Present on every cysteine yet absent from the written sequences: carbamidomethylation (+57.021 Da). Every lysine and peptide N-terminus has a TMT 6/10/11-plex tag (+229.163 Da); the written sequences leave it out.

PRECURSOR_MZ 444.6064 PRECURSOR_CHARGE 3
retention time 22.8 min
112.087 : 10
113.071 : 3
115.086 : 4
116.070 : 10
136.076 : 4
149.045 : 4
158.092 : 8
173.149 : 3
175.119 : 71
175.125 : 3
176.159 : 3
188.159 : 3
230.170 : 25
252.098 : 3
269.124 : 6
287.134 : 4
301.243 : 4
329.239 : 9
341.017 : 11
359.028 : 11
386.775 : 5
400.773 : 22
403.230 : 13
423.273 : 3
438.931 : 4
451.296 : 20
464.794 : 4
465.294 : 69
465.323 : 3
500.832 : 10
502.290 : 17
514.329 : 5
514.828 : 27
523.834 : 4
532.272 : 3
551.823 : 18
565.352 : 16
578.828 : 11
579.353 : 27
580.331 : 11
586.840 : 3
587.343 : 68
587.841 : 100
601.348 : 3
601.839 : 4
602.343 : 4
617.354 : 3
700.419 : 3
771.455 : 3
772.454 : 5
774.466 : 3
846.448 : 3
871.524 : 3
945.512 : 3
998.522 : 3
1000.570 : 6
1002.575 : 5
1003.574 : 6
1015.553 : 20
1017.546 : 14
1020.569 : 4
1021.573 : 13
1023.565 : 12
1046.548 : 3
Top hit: VNKEVER
Confidence: 95%
Not ruled out: none found
Modified residues: only the fixed ones
Elemental formula: C52[13C]8H104N14[15N]2O17
Share of listed intensity explained: 42%
Backbone bonds with an ion: 5 of 6
From protein: Glutamine amidotransferase-like class 1 domain-containing protein 3, mitochondrial (Gatd3, Q9D172)
Position in protein: 153-159
Organism: Mus musculus
Fragment ions:
mz,ion
112.087,R-NH3 immonium
158.092,y_1-NH3
175.119,y_1
230.170,tag ion
287.134,y_2-NH3
301.243,a_1
329.239,b_1
400.773,b_3^2+
403.230,y_3
438.931,precursor-NH3^3+
465.294,b_4^2+
502.290,y_6^2+
514.828,b_5^2+
532.272,y_4
579.353,b_6^2+
601.348,int(NKE)
700.419,int(NKEV)
871.524,y_5-H2O
1003.574,y_6

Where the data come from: The biological source of the sample is Mus musculus. Digestion enzyme: trypsin. Mass spectrometer: Orbitrap Exploris 240. Fragmentation method: HCD.